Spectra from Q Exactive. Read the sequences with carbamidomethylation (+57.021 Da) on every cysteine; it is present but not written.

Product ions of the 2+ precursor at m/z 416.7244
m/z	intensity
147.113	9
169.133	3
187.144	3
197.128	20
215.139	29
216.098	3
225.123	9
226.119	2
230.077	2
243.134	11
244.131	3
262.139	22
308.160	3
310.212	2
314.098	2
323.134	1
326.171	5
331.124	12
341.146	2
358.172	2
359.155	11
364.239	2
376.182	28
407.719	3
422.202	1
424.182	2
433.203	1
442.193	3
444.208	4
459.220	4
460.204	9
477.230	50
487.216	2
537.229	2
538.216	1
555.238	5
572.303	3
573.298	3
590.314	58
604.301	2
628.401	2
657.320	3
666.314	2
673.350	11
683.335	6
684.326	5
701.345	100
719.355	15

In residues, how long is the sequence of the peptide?
Peptide length = 7 residues.

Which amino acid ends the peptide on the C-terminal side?
The residue is lysine (K).

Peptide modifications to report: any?
Yes. Mods: deamidation on Q2.

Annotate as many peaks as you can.
701.345 is y6-H2O, 590.314 is y5, 477.230 is y4, 215.139 is a2, 376.182 is y3, 262.139 is y2, 719.355 is y6, 331.124 is TND internal, 243.134 is b2, 359.155 is y3-NH3, 147.113 is y1, 460.204 is y4-NH3, 225.123 is b2-H2O, 444.208 is ITND internal, 459.220 is y4-H2O, 572.303 is y5-H2O, 244.131 is y2-H2O, 216.098 is TN internal, 407.719 is precursor-H2O^2+, 230.077 is ND internal, 358.172 is y3-H2O

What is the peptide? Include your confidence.
IQ[Deamidated]ITNDK (0.99)

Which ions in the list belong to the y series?
y1, y2, y3, y4, y5 and y6.

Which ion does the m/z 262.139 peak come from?
m/z 262.139 is y2: the last 2 residues (DK), charge 1+.